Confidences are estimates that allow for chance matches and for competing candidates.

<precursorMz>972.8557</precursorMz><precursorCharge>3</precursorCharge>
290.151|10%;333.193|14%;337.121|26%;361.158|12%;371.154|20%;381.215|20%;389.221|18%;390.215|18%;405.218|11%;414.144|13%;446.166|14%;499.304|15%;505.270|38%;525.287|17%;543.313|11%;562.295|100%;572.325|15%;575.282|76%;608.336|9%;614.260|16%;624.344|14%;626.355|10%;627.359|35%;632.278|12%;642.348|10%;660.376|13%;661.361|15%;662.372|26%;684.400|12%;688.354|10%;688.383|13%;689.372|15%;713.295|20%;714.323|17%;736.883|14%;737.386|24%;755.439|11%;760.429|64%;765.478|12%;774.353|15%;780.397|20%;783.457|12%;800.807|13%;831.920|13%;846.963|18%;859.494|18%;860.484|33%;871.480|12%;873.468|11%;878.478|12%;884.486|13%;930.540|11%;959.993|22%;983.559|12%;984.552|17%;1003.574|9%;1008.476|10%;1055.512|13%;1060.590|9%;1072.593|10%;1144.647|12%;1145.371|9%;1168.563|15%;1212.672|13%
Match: VAFAADILSLAALTSPGEMGAAVVVGTTQR 90%
Calculated mass: 2915.5426 Da
Error: +0.9 ppm
Order taken from the database: V1-A4, A5-D6, L8-A11, A12-T14, P16-A21, T27-R30
Annotation:
290.151|10% (AFA internal);333.193|14% (n/a);337.121|26% (n/a);361.158|12% (n/a);371.154|20% (SPGE internal);381.215|20% (n/a);389.221|18% (b4);390.215|18% (n/a);405.218|11% (n/a);414.144|13% (n/a);446.166|14% (n/a);499.304|15% (n/a);505.270|38% (y4);525.287|17% (n/a);543.313|11% (n/a);562.295|100% (y5);572.325|15% (n/a);575.282|76% (b6);608.336|9% (n/a);614.260|16% (n/a);624.344|14% (n/a);626.355|10% (n/a);627.359|35% (n/a);632.278|12% (n/a);642.348|10% (n/a);660.376|13% (n/a);661.361|15% (y6);662.372|26% (n/a);684.400|12% (n/a);688.354|10% (b7);688.383|13% (n/a);689.372|15% (n/a);713.295|20% (n/a);714.323|17% (n/a);736.883|14% (y15++);737.386|24% (y15++ 13C);755.439|11% (n/a);760.429|64% (y7);765.478|12% (n/a);774.353|15% (n/a);780.397|20% (y16++);783.457|12% (n/a);800.807|13% (n/a);831.920|13% (n/a);846.963|18% (n/a);859.494|18% (y8);860.484|33% (n/a);871.480|12% (n/a);873.468|11% (n/a);878.478|12% (n/a);884.486|13% (n/a);930.540|11% (y9);959.993|22% (n/a);983.559|12% (b10-H2O);984.552|17% (y10-NH3);1003.574|9% (n/a);1008.476|10% (n/a);1055.512|13% (n/a);1060.590|9% (n/a);1072.593|10% (b11);1144.647|12% (n/a);1145.371|9% (n/a);1168.563|15% (n/a);1212.672|13% (n/a)

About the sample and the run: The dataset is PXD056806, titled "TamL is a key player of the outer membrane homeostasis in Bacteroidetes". The sample was taken from Flavobacterium johnsoniae. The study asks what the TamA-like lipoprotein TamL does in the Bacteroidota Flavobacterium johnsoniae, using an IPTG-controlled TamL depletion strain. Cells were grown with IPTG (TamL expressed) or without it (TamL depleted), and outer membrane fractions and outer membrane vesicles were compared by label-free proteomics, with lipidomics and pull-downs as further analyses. Proteins were cut into peptides with trypsin. MS instrument: timsTOF Pro.